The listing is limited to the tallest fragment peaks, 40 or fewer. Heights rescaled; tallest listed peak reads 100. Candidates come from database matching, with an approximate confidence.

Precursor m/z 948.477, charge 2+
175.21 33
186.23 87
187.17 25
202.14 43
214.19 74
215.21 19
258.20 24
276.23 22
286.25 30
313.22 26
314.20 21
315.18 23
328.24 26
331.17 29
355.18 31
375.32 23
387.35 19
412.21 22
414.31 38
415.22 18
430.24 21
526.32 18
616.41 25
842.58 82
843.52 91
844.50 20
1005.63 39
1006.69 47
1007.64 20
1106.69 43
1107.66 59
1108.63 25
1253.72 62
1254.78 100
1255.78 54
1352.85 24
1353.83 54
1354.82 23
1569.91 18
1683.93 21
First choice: NVNSEVFTYPEQISLR, 99%
Modified residues: none
Chemical formula: C84H130N22O28
Calculated mass: 1894.9425 Da
Cleavages seen: 10 of 15
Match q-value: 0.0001
Taxon: Apis mellifera
Fragment matches: y1 = 175.21, y3 = 375.32, y5 = 616.41, y7 = 842.58, y8 = 1005.63, y9 = 1106.69, y10 = 1253.72, y11 = 1352.85, b2 = 214.19, b3 = 328.24, b5-H2O = 526.32, a2 = 186.23, a4 = 387.35

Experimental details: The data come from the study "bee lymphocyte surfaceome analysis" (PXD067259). Sample origin: Apis mellifera. Digestion of the proteins employed trypsin. The measurements used Orbitrap Exploris 240 as the mass spectrometer and HCD for fragmentation. Low-resolution MS/MS; allow 0.5 m/z on fragment masses.